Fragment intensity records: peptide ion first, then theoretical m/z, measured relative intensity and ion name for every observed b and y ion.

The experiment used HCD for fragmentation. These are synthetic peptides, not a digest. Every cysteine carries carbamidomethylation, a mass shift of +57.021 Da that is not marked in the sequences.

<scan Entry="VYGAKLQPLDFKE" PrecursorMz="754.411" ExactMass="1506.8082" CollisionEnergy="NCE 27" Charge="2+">
<mz>148.060 263.139 276.155 320.160 391.198 423.224 519.293 538.251 543.303 559.316 594.835 616.837 623.346 632.377 651.335 680.885 704.877 748.388 760.435 857.488 876.446 970.572 989.530 1085.599 1117.625 1188.662 1232.667 1245.684 1408.747</mz>
<y>0.03 0.38 0.70 0.43 0.35 1.00 0.14 0.25 0.08 0.06 0.06 0.02 0.41 0.38 0.03 0.08 0.40 0.95 0.87 0.02 0.10 0.21 0.21 0.44 0.13 0.03 0.27 0.27 0.02</y>
<label>"y_1" "b_2" "y_2" "b_3" "b_4" "y_3" "b_5" "y_4" "b_10++" "y_9++" "y_10++" "b_11++" "y_11++" "b_6" "y_5" "b_12++" "y_12++" "y_6" "b_7" "b_8" "y_7" "b_9" "y_8" "b_10" "y_9" "y_10" "b_11" "y_11" "y_12"</label>
</scan>

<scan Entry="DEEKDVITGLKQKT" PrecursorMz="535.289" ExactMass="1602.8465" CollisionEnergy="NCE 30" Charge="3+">
<mz>120.066 245.077 248.160 252.661 309.203 337.713 358.659 374.119 376.219 388.237 415.201 444.779 465.724 494.314 502.214 504.314 551.827 615.874 617.241 617.398 674.420 678.854 680.396 716.310 742.901 744.917 775.467 829.394 888.551 930.441 987.463 1100.547 1102.647 1228.642</mz>
<y>0.33 0.33 0.09 0.02 0.04 0.17 0.03 0.08 0.09 0.43 0.03 0.07 0.11 0.06 0.03 0.20 0.15 0.23 0.24 0.08 0.41 0.10 0.27 1.00 0.23 0.01 0.50 0.22 0.04 0.01 0.05 0.03 0.01 0.02</y>
<label>"y_1" "b_2" "y_2" "y_4++" "y_5++" "y_6++" "b_6++" "b_3" "y_3" "y_7++" "b_7++" "y_8++" "b_8++" "y_9++" "b_4" "y_4" "y_10++" "y_11++" "b_5" "y_5" "y_6" "b_12++" "y_12++" "b_6" "b_13++" "y_13++" "y_7" "b_7" "y_8" "b_8" "b_9" "b_10" "y_10" "b_11"</label>
</scan>

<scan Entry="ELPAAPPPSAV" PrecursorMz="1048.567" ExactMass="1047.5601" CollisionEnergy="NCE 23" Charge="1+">
<mz>470.261 482.261 567.314 579.314 638.351 806.441 931.488</mz>
<y>0.03 0.03 1.00 0.03 0.05 0.10 0.02</y>
<label>"y_5" "b_5" "y_6" "b_6" "y_7" "y_9" "b_10"</label>
</scan>